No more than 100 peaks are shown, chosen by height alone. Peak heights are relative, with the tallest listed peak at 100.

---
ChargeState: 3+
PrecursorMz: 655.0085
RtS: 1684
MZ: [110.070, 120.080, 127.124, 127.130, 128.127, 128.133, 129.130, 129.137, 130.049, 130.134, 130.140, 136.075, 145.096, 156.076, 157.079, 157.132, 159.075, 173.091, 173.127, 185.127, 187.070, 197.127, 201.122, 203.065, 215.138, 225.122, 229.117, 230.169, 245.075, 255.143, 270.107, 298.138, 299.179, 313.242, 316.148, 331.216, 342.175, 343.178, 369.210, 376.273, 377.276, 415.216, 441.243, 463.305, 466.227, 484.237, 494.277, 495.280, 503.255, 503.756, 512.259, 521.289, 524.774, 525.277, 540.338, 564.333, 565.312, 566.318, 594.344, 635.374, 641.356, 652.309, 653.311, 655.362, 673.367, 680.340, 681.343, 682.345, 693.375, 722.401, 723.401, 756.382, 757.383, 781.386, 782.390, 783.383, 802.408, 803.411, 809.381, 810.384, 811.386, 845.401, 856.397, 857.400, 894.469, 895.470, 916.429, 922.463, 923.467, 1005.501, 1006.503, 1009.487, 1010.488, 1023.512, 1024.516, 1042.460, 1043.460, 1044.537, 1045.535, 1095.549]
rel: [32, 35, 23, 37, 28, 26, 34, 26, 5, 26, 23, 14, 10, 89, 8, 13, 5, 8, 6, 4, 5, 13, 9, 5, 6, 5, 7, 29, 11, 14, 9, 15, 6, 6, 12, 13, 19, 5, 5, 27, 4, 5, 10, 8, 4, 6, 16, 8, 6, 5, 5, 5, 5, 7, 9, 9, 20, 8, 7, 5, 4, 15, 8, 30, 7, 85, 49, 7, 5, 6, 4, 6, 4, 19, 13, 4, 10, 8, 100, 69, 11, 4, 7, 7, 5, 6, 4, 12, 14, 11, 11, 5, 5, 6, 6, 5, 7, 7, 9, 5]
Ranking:
1) [TMT6plex]-TYADELTAIDSIVSVH - 99%
Modifications: a TMT 6/10/11-plex tag on the N-terminus
Molecular formula: C84[13C]4H140N19[15N]O30
Monoisotopic mass: 1962.0149 Da
Precursor mass error: -5.7 ppm
Intensity explained: 74%
Backbone bonds with an ion: 13 of 15
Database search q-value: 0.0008
Precursor neutral mass: 1962.004 Da
Labelled peaks: imm H 110.070, reporter 127.124, reporter 127.130, reporter 128.127, reporter 128.133, reporter 129.130, reporter 129.137, reporter 130.134, reporter 130.140, imm Y 136.075, internal TA-CO 145.096, y1 156.076, y1 isotope 157.079, internal AI-CO 157.132, internal AD-CO 159.075, internal TA 173.091, internal SI-CO 173.127, internal AI 185.127, internal AD 187.070, internal LT-H2O 197.127, internal SI 201.122, internal DS 203.065, internal LT 215.138, internal ID 229.117, intact tag 230.169, internal DE 245.075, y2 255.143, internal IDS-H2O 298.138, internal IDS 316.148, b1 331.216, y3 342.175, y3 isotope 343.178, internal ELTA 415.216, y4 441.243, b2 494.277, b2 isotope 495.280, b3 565.312, b3 isotope 566.318, y6 641.356, b4 680.340, b4 isotope 681.343, b4 2nd isotope 682.345, y7 756.382, y7 isotope 757.383, a5 781.386, a5 isotope 782.390, b5 809.381, b5 isotope 810.384, b5 2nd isotope 811.386, a6 894.469, b6 922.463, b7-H2O 1005.501, b7-H2O isotope 1006.503, b7 1023.512, b7 isotope 1024.516

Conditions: Digest: trypsin. The method of fragmentation was HCD.